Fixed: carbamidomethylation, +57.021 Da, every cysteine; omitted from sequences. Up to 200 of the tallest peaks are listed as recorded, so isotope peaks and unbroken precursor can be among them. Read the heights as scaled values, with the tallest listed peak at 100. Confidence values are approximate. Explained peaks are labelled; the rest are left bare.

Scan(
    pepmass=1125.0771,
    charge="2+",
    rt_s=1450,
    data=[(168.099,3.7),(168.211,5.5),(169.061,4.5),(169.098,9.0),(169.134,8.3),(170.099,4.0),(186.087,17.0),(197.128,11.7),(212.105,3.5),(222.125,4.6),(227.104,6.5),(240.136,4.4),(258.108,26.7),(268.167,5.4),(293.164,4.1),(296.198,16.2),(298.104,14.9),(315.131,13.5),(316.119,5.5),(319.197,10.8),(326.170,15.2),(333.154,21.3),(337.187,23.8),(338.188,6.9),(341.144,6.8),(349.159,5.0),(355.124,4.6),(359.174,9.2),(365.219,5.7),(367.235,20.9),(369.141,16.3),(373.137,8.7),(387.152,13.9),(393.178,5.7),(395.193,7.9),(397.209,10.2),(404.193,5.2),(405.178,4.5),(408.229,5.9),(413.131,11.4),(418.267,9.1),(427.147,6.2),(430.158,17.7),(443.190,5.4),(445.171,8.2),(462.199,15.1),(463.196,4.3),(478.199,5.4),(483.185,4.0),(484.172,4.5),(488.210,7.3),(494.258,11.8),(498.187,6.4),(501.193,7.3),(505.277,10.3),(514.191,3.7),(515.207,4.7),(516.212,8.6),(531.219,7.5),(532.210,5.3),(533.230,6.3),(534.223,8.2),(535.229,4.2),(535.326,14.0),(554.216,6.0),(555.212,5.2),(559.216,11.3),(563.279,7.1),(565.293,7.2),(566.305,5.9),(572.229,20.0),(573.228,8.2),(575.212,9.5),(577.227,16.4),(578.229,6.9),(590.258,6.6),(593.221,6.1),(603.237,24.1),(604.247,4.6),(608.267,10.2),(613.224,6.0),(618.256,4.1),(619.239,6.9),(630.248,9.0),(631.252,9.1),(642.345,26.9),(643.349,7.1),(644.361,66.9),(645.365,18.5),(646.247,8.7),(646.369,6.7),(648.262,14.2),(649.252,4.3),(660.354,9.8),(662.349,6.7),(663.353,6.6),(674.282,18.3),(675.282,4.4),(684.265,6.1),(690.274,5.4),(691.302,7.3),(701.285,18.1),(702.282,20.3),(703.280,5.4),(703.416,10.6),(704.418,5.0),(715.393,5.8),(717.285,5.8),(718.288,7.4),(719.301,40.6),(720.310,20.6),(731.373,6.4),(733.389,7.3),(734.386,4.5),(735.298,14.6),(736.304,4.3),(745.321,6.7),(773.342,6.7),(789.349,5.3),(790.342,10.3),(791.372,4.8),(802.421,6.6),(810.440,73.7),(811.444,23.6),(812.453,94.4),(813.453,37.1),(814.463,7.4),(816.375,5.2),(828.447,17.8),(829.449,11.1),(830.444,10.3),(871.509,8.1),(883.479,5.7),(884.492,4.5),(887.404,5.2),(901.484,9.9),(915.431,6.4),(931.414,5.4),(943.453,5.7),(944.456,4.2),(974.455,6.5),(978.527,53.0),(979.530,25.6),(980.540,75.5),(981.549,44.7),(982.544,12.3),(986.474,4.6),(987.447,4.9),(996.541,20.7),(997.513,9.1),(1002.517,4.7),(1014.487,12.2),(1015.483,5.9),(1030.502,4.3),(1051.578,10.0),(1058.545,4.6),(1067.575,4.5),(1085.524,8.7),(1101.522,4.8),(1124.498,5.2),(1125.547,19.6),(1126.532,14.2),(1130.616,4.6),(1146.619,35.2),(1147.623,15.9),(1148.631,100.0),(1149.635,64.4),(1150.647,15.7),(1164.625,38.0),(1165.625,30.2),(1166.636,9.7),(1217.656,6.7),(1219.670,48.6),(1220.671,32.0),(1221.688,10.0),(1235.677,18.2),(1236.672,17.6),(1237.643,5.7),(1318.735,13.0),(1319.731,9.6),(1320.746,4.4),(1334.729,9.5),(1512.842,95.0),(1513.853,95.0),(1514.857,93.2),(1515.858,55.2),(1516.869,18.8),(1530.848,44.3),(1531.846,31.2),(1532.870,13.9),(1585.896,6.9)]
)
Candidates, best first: no confident match
Observed mass: 2248.140 Da

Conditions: Protease used: trypsin. MS/MS on Orbitrap Exploris 240, fragmentation by HCD.